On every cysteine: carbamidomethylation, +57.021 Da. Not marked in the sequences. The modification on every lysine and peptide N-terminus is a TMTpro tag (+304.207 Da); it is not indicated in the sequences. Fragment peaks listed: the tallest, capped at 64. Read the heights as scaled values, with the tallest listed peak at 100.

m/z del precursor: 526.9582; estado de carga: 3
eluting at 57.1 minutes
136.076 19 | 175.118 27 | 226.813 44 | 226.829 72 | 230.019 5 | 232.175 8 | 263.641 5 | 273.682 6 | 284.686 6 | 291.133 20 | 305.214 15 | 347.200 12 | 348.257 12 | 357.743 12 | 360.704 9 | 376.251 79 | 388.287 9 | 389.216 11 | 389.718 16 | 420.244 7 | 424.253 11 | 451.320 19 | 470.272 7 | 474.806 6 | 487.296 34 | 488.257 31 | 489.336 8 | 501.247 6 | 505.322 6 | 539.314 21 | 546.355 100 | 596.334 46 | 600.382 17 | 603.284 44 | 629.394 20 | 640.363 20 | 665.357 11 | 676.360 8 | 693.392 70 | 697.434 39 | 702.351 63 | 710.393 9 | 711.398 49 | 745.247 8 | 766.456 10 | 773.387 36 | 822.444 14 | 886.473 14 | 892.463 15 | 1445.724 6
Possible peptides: {"ALGM[+15.9949]LAVDNQAR": 0.99}
Modified residues: oxidation on M4; Monoisotopic mass: 1577.8520 Da; Error: +0.5 ppm; Intensity explained: 45%; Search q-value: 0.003; Observed mass: 1577.853 Da; Order not fixed by the main ion series: N9-A11
Peak annotations: {"175.118": "y1", "305.214": "whole tag", "348.257": "a1", "376.251": "b1", "488.257": "y4", "489.336": "b2", "546.355": "b3", "603.284": "y5", "629.394": "b4-CH4SO", "693.392": "b4", "702.351": "y6", "773.387": "y7", "886.473": "y8"}

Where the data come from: Digest: trypsin. Spectrometer: Orbitrap Fusion Lumos.